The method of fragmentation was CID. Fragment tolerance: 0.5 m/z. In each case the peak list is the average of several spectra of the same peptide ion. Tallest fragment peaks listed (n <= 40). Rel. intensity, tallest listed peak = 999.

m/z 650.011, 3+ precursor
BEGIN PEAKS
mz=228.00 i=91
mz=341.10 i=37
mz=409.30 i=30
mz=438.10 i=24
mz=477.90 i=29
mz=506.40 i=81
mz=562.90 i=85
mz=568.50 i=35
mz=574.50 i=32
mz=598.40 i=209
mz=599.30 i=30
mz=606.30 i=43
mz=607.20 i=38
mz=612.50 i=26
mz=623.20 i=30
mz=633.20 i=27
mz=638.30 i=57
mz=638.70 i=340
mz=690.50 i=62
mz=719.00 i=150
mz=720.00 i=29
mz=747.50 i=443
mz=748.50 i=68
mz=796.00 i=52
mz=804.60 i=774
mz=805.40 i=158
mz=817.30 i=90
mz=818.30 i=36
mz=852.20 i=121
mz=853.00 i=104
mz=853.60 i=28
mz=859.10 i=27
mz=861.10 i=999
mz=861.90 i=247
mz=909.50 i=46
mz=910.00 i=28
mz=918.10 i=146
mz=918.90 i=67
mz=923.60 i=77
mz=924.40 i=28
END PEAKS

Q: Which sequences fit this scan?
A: INLNGGAIALGHPLGC[+57.0215]SGAR (0.99)

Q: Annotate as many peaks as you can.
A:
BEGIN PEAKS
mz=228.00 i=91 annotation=b2+
mz=341.10 i=37 annotation=b3+
mz=409.30 i=30 annotation=y8++
mz=438.10 i=24 annotation=b4-NH3+
mz=477.90 i=29 annotation=?
mz=506.40 i=81 annotation=y10++
mz=562.90 i=85 annotation=y11++
mz=568.50 i=35 annotation=?
mz=574.50 i=32 annotation=?
mz=598.40 i=209 annotation=y12++
mz=599.30 i=30 annotation=?
mz=606.30 i=43 annotation=?
mz=607.20 i=38 annotation=?
mz=612.50 i=26 annotation=?
mz=623.20 i=30 annotation=b7-NH3+
mz=633.20 i=27 annotation=?
mz=638.30 i=57 annotation=?
mz=638.70 i=340 annotation=?
mz=690.50 i=62 annotation=y14++
mz=719.00 i=150 annotation=y15++
mz=720.00 i=29 annotation=?
mz=747.50 i=443 annotation=y16++
mz=748.50 i=68 annotation=?
mz=796.00 i=52 annotation=?
mz=804.60 i=774 annotation=y17++
mz=805.40 i=158 annotation=?
mz=817.30 i=90 annotation=y8+
mz=818.30 i=36 annotation=y8+ iso1
mz=852.20 i=121 annotation=b18++ or y18-H2O++
mz=853.00 i=104 annotation=?
mz=853.60 i=28 annotation=?
mz=859.10 i=27 annotation=?
mz=861.10 i=999 annotation=y18++
mz=861.90 i=247 annotation=?
mz=909.50 i=46 annotation=?
mz=910.00 i=28 annotation=?
mz=918.10 i=146 annotation=y19++
mz=918.90 i=67 annotation=?
mz=923.60 i=77 annotation=?
mz=924.40 i=28 annotation=?
END PEAKS